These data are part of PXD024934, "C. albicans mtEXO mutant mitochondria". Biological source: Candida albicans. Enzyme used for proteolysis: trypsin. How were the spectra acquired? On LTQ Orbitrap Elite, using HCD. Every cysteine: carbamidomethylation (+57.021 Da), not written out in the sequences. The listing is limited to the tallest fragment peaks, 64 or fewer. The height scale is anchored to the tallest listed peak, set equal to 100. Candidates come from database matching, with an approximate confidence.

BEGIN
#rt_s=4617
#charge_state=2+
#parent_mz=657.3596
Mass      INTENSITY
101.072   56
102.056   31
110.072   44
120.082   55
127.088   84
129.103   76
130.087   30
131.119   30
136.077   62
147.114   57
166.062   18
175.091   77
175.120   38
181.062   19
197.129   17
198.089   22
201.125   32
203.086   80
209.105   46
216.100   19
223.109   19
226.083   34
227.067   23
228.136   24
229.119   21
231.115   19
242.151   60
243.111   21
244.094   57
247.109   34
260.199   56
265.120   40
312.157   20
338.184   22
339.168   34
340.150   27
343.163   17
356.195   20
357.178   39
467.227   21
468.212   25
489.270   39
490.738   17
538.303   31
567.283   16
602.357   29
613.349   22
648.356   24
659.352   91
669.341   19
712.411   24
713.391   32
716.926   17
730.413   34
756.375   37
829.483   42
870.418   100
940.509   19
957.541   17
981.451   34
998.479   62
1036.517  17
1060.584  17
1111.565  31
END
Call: QDLQVQINDLK (near certain)
Mods: none
Elemental formula: C56H96N16O20
Theoretical neutral mass: 1312.6987 Da
Precursor error: +4.5 ppm
Cleavages seen: 8 of 10
Taxon: Candida albicans
Neutral mass: 1312.705 Da
Labelled peaks:
| m/z | ion |
|---|---|
| 147.114 | y1 +K |
| 260.199 | y2 +L |
| 489.270 | y4 +ND |
| 602.357 | y5 +I |
| 730.413 | y6 +Q |
| 829.483 | y7 +V |
| 957.541 | y8 +Q |
| 244.094 | b2 +QD |
| 357.178 | b3 +L |
| 129.103 | y1-H2O |
| 130.087 | y1-NH3 |
| 713.391 | y6-NH3 |
| 940.509 | y8-NH3 |
| 226.083 | b2-H2O |
| 227.067 | b2-NH3 |
| 339.168 | b3-H2O |
| 340.150 | b3-NH3 |
| 467.227 | b4-H2O |
| 468.212 | b4-NH3 |
| 567.283 | b5-NH3 |
| 1036.517 | b9-H2O |
| 101.072 | a1 |
| 216.100 | a2 |
| 648.356 | precursor-H2O++ |
| 343.163 | int. IND |
| 356.195 | int. QVQ |
Probably mixed in: AMLQNSMSLYR, 2+, precursor 657.32. Ions: y1 175.120, b2 203.086, y2 338.184, y4 538.303, y5 669.341, y6 756.375, y7 870.418, y8 998.479, y9 1111.565